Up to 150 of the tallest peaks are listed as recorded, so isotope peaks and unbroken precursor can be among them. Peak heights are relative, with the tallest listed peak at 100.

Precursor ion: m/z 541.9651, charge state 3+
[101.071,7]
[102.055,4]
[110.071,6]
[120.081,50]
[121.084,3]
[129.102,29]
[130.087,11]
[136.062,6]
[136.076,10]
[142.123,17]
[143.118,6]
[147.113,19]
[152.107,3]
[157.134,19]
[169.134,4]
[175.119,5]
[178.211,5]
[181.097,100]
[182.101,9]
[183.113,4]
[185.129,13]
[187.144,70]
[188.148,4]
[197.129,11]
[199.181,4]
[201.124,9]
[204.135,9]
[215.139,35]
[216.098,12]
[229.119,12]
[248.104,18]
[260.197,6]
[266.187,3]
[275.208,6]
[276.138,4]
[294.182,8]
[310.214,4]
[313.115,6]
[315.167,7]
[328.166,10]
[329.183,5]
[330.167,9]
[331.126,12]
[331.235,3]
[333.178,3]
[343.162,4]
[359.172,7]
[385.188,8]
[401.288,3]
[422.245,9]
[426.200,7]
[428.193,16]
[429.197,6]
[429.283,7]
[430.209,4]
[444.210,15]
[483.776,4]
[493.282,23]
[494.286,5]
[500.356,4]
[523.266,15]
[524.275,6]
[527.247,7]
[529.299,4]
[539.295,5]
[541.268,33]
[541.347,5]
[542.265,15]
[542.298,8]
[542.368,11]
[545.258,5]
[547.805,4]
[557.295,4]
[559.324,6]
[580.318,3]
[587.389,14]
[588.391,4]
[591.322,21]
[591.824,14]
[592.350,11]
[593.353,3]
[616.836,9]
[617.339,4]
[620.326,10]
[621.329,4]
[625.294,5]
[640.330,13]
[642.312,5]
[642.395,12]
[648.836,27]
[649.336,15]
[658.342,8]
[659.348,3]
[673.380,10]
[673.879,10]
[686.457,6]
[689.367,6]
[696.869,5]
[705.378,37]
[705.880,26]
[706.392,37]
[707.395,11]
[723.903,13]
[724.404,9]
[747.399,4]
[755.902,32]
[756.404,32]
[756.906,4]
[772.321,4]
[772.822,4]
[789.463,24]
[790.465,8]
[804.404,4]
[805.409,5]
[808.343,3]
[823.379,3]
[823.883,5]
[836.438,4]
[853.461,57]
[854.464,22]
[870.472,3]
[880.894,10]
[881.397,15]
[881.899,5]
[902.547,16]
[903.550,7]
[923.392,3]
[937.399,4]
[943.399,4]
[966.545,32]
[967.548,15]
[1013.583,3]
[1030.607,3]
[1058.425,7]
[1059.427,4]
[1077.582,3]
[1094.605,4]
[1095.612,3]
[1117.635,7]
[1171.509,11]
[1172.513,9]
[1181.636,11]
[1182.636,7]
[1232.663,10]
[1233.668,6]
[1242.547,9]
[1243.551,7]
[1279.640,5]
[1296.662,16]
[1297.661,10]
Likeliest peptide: ITLDSQLFNVAM[Oxidation]KK (near certain, 99%)
Theoretical neutral mass: 1622.8702 Da | Error: +2.0 ppm | Backbone bonds with an ion: 13 of 13 | Order taken from the database: none
Peak annotations: y1 +K 147.113, y2 +K 275.208, y3 +M[Oxidation] 422.245, y4 +A 493.282, y5 +V 592.350, y6 +N 706.392, y7 +F 853.461, y8 +L 966.545, y8²⁺ 483.776, y9 +Q 1094.605, y9²⁺ 547.805, y10 +S 1181.636, y10²⁺ 591.322, y11 +D 1296.662, y11²⁺ 648.836, y12²⁺ +L 705.378, y13²⁺ +T 755.902, b2 +IT 215.139, b6 658.342, y1-H2O 129.102, y1-NH3 130.087, y4-CH4SO 429.283, y6-CH4SO 642.395, y6-NH3 689.367, y7-CH4SO 789.463, y7-NH3 836.438, y8-CH4SO 902.547, y9-CH4SO 1030.607, y9-NH3 1077.582, y9-NH3²⁺ 539.295, y10-CH4SO 1117.635, y10-CH4SO²⁺ 559.324, y11-CH4SO 1232.663, y11-NH3 1279.640, y11-CH4SO²⁺ 616.836, y12-CH4SO²⁺ 673.380, y12-NH3²⁺ 696.869, y13-CH4SO²⁺ 723.903, b2-H2O 197.129, b3-H2O 310.214, b6-H2O 640.330, a2 187.144, internal LD-CO 201.124, internal SQ 216.098, internal LD 229.119, internal M[Oxidation]K 276.138, internal DSQ-H2O 313.115, internal SQL 329.183, internal TLD 330.167, internal DSQ 331.126, internal LDSQ 444.210, imm(Q) 101.071, imm(F) 120.081, imm(F)+i 121.084, a2+i 188.148, y4+i 494.286, y10²⁺+i 591.824, y5+i 593.353, y11-CH4SO²⁺+i 617.339, y11²⁺+i 649.336, b6+i 659.348, y12-CH4SO²⁺+i 673.879, y12²⁺+i 705.880, y6+i 707.395, y13-CH4SO²⁺+i 724.404, y13²⁺+i 756.404, y13²⁺+2i 756.906, y7-CH4SO+i 790.465, y7+i 854.464, y8-CH4SO+i 903.550, y8+i 967.548, y9+i 1095.612, y10+i 1182.636, y11-CH4SO+i 1233.668, y11+i 1297.661

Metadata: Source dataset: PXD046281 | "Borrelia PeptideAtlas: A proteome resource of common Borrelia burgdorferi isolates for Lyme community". Material from Borreliella burgdorferi was analysed. Sample conditions: run type: fraction series; strain: B31-5A4; extract: total proteome, high pH reversed-phase fractionation; fraction: fraction 3.